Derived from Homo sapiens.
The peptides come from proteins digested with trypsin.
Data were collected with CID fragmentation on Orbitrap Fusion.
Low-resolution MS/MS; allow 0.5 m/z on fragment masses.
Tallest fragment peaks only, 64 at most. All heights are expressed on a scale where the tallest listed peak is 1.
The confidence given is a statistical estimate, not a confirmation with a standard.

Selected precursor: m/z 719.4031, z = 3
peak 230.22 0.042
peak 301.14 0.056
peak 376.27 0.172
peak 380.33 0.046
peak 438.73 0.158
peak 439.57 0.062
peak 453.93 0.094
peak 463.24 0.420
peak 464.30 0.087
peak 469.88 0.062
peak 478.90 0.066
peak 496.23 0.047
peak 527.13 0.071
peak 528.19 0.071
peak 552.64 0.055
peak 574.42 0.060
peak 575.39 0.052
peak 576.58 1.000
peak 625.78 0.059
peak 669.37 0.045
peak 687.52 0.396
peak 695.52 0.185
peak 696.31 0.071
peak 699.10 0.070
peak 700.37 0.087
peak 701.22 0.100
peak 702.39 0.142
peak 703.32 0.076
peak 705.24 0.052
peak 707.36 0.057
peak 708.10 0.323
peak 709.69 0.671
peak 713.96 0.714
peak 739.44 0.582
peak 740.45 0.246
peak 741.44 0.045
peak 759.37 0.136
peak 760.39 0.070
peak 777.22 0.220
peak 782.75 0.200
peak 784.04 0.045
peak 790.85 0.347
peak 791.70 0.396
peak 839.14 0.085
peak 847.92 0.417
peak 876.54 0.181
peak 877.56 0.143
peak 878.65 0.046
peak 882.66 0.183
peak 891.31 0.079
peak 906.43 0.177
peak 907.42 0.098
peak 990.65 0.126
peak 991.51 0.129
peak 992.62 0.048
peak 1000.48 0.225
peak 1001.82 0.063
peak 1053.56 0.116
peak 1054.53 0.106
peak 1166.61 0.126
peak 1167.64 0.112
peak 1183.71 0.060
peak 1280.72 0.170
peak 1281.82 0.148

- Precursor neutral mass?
  The calculation (m/z − 1.00728) × 3 returns 2155.187 Da.

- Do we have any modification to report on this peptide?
  Yes, the peptide bears a TMT 6/10/11-plex tag on the N-terminus and a TMT 6/10/11-plex tag on K15.

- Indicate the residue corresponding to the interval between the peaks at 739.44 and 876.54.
  Subtraction gives 137.10, which matches the residue mass of histidine (H) (137.06).

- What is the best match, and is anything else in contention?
  (tmt)-SASVQGFFLNHYLSK(tmt)
Confidence: 99%

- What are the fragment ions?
  376.27 → y1
438.73 → y5^2
453.93 → b7^2
463.24 → y2
464.30 → y2+i
574.42 → b4
625.78 → y8^2
700.37 → b11-H2O^2
702.39 → b5
703.32 → b5+i
709.69 → b11^2
739.44 → y4
740.45 → y4+i
759.37 → b6
760.39 → b6+i
790.85 → b12^2
791.70 → y11^2
847.92 → b13^2
876.54 → y5
906.43 → b7
907.42 → b7+i
990.65 → y6
1053.56 → b8
1166.61 → b9
1167.64 → b9+i
1280.72 → b10
1281.82 → b10+i

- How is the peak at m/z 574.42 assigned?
  m/z 574.42 is identified as b4, representing the first 4 residues (SASV), charge 1+.